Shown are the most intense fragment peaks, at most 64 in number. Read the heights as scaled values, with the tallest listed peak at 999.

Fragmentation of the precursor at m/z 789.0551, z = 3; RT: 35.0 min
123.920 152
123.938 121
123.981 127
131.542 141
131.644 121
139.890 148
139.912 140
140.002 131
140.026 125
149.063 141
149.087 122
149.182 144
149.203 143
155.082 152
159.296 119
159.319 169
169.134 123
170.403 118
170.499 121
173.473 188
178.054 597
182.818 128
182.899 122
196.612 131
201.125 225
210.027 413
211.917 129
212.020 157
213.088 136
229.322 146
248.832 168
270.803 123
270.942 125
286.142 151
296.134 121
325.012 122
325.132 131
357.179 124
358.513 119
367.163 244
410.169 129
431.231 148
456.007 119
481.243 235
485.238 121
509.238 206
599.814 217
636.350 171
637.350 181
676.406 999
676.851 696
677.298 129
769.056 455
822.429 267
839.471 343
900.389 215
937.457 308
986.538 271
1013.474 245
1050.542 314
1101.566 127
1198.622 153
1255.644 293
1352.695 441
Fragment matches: 201.125: a(2), 286.142: b(3), 357.179: b(4), 367.163: int. PGPD, 431.231: int. PGYL, 485.238: b(5), 599.814: y(10)++, 676.406: y(6), 676.851: y(12)++, 677.298: int. PGPDFY, 839.471: y(7), 900.389: b(8), 986.538: y(8), 1013.474: b(9), 1101.566: y(9), 1198.622: y(10), 1255.644: y(11), 1352.695: y(12)
Peptide matches:
1. DLGAQWDNIPGPDFYPGYLVK [0.99]
Mods: none | Calculated monoisotopic mass: 2364.1426 Da | Mass error: +0.3 ppm | Explained intensity: 39% | Cleavages seen: 11 of 20 | Source protein: Hydrazine synthase subunit alpha (kuste2861, Q1Q0T2) | Location: 789-809 | Precursor neutral mass: 2364.143 Da | Specificity: one end was not made by the enzyme | Stretches of unproven order: D1-G3, W6-N8, P16-K21

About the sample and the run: Material from Candidatus Kuenenia stuttgartensis was analysed. The sample: run type: fraction series; strain: CSTR1; material: cell extract; extract: size exclusion fraction F18 (0.5 mL); fraction: F18. Protein cleavage by trypsin. Instrument: Orbitrap Fusion; fragmentation: HCD.